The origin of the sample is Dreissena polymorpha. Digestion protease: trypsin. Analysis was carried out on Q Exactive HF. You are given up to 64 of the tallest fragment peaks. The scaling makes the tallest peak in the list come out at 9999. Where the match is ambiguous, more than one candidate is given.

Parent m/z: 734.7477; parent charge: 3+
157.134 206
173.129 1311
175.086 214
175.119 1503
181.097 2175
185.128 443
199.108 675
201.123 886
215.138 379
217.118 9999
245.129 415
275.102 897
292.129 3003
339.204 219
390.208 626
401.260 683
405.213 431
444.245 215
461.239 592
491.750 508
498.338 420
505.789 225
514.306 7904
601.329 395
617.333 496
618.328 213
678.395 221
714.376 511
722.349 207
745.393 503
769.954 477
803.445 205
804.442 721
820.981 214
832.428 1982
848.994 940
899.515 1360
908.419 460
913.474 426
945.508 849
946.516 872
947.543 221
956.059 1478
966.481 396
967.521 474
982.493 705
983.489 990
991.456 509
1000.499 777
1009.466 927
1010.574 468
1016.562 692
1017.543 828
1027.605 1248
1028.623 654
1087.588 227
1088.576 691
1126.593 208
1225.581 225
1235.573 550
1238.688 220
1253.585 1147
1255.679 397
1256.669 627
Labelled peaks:
- y1, 175.119
- y4, 498.338
- y6^2, 401.260
- y8, 1027.605
- y8^2, 514.306
- y13^2, 769.954
- y15^2, 848.994
- y16^2, 899.515
- y17^2, 956.059
- b2, 292.129
- b3, 405.213
- y8-NH3, 1010.574
- y8-NH3^2, 505.789
- y10-NH3, 1238.688
- y17-NH3^2, 947.543
- b2-NH3, 275.102
Interpretation: YQLTGTALVIDPEFRPLLR (fairly confident)
Elemental formula: C102H164N26O28
Error: +0.2 ppm
Intensity explained: 36%
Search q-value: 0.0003
Protein: Uncharacterized protein (DPMN_128618, A0A9D4H3H2)
Position in protein: 47-65
Taxon: Dreissena polymorpha
Neutral mass: 2201.221 Da